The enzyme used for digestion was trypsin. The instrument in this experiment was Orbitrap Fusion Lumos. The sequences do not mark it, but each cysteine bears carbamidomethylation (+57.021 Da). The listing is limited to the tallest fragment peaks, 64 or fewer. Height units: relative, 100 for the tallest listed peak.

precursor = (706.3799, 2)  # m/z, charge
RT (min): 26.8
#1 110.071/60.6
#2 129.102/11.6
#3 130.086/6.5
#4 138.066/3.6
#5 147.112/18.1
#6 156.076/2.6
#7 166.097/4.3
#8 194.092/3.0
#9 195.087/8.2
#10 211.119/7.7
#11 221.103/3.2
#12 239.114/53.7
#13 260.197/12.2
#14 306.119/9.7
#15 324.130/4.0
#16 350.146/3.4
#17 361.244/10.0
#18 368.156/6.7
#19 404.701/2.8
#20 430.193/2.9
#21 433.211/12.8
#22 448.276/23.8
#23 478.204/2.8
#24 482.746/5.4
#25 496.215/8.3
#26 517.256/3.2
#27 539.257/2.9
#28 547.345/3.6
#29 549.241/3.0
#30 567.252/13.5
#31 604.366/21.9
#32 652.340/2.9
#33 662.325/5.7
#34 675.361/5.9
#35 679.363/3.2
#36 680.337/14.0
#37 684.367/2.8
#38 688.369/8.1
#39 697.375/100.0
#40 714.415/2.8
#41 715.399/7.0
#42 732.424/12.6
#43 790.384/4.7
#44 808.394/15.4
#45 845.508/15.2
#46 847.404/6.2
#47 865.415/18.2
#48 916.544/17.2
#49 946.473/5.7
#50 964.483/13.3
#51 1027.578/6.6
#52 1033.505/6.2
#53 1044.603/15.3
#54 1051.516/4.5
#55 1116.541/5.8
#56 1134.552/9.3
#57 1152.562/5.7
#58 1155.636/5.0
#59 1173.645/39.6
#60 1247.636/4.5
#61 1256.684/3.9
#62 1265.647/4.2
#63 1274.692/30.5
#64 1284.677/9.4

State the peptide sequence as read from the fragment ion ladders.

For precursor m/z 706.3799 and charge 2+: neutral mass 1410.745 Da.

From the C-terminus, the y series, with water plus one proton (19.018) as its origin:
y1 147.112: +128.094 = K
y2 260.197: +113.085 = L/I
y3 361.244: +101.047 = T
y4 448.276: +87.032 = S
y5 547.345: +99.069 = V
y6 604.366: +57.021 = G
y7 732.424: +128.058 = Q
y8 845.508: +113.084 = L/I
y9 916.544: +71.036 = A
y10 1044.603: +128.059 = Q
y11 1173.645: +129.042 = E
y12 1274.692: +101.047 = T
Interval from the last y ion to the full peptide (MH+): 137.06 = H

b series, reading in from the N-terminus, initial value a proton (1.007):
b2 239.114: +238.107 = possibly H + T
b3 368.156: +129.042 = E
b4 496.215: +128.059 = Q
b5 567.252: +71.037 = A
b6 680.337: +113.085 = L/I
b7 808.394: +128.057 = Q
b8 865.415: +57.021 = G
b9 964.483: +99.068 = V
b10 1051.516: +87.033 = S
b11 1152.562: +101.046 = T
b12 1265.647: +113.085 = L/I
Step from the last b ion to MH+ less water: 128.09 = K

Peptide matched to the spectrum: HTEQALQGVSTLK, computed mass 1410.747 Da. The ladders do not distinguish L from I.

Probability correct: 0.99
Peak labels: y1 (147.11); y2 (260.20); y3 (361.24); y4 (448.28); y5 (547.35); y6 (604.37); y7 (732.42); y8 (845.51); y9 (916.54); y10 (1044.60); y11 (1173.65); y12 (1274.69); b2 (239.11); b3 (368.16); b4 (496.22); b5 (567.25); b6 (680.34); b7 (808.39); b7++ (404.70); b8 (865.42); b8++ (433.21); b9 (964.48); b9++ (482.75); b10 (1051.52); b11 (1152.56); b12 (1265.65); y1-H2O (129.10); y1-NH3 (130.09); y7-H2O (714.42); y7-NH3 (715.40); y10-NH3 (1027.58); y11-H2O (1155.64); y12-H2O (1256.68); b2-H2O (221.10); b3-H2O (350.15); b4-H2O (478.20); b5-H2O (549.24); b6-H2O (662.33); b7-H2O (790.38); b8-H2O (847.40); b9-H2O (946.47); b10-H2O (1033.51); b10-H2O++ (517.26); b11-H2O (1134.55); b12-H2O (1247.64); a2 (211.12); a5 (539.26); a6 (652.34); precursor-H2O++ (697.38); TEQA internal (430.19); imm. H (110.07)